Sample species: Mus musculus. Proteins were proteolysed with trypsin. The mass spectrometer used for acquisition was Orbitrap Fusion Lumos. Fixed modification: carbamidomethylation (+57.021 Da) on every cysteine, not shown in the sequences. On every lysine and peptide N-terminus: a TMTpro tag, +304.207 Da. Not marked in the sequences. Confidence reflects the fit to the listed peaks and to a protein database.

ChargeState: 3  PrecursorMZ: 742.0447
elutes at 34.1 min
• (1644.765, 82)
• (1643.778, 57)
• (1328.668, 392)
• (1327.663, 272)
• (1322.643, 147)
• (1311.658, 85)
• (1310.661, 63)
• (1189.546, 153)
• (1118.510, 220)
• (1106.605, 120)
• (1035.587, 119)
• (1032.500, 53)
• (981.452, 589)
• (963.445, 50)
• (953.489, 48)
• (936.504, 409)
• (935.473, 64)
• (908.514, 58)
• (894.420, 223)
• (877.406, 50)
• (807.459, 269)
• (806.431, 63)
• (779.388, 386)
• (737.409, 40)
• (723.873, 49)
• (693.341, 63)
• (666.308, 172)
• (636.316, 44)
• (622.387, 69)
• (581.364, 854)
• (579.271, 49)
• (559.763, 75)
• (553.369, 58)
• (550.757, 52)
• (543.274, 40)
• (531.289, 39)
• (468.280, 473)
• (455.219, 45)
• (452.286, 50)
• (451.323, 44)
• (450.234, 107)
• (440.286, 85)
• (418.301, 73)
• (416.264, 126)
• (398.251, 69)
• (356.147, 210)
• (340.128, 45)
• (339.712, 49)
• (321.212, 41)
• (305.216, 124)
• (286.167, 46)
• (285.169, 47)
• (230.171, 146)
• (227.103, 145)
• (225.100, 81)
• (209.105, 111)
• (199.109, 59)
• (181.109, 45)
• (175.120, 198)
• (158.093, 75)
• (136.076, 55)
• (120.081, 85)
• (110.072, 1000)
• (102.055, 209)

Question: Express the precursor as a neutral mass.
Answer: Computed: 2223.112 Da. Method: (m/z − 1.00728) × 3.

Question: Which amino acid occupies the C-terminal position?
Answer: Arginine, written R.

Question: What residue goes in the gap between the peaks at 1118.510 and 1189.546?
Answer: A difference of 71.036 is observed; it matches alanine (A), residue mass 71.037.

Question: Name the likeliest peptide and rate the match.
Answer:
1. YLPEEVAHSDISETSSR (prob. 99%)

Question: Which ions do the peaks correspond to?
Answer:
102.055: Imm-E
110.072: Imm-H
136.076: Imm-Y
158.093: y1-NH3
175.120: y1
181.109: int. AH-CO
199.109: int. PE-CO
209.105: int. AH
225.100: int. HS
227.103: int. PE
305.216: tag ion
340.128: int. HSD
356.147: int. PEE
440.286: a1
450.234: y4
455.219: int. PEEV
468.280: b1
550.757: y10-H2O++
553.369: a2
559.763: y10++
579.271: y5
581.364: b2
666.308: y6
779.388: y7
807.459: b4
894.420: y8
908.514: a5
936.504: b5
963.445: y9-H2O
981.452: y9
1106.605: b7
1118.510: y10
1189.546: y11
1643.778: y15